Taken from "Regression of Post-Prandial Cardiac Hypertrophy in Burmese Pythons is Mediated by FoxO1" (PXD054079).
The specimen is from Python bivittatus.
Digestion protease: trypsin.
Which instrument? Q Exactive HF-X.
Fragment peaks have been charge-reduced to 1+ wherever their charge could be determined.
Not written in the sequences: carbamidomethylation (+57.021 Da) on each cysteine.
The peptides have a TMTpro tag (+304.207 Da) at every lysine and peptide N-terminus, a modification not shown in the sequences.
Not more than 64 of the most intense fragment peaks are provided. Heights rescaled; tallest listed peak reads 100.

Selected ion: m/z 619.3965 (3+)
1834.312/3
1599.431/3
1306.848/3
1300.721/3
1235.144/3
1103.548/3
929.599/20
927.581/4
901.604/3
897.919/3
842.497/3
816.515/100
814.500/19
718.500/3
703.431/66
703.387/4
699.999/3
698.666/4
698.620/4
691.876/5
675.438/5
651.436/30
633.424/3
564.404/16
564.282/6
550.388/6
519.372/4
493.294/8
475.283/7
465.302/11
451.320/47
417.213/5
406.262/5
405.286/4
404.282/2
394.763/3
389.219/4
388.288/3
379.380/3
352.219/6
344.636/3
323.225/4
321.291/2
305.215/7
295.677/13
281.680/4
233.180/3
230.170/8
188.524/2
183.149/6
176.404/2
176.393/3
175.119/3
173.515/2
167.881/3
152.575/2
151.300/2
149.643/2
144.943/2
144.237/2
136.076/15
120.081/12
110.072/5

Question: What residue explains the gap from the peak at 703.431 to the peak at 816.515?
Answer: The distance between the peaks is 113.084, which fits the residue mass of leucine or isoleucine (L/I), 113.084.

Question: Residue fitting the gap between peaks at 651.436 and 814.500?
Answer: The separation is 163.064, consistent with tyrosine (Y) at residue mass 163.063.

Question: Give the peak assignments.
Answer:
136.08	Y immonium
305.22	tag ion
406.26	b1
451.32	y1
465.30	a2
475.28	b2-H2O
493.29	b2
564.40	y2
633.42	y3-H2O
651.44	y3
675.44	a4
703.43	b4
814.50	y4
816.52	b5
901.60	a6
927.58	y5
929.60	b6

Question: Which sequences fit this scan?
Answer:
* TSPILLLYSIK, very high

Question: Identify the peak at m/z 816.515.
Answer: mz=816.515; ion=b5; description=the first 5 residues (TSPIL), charge 1+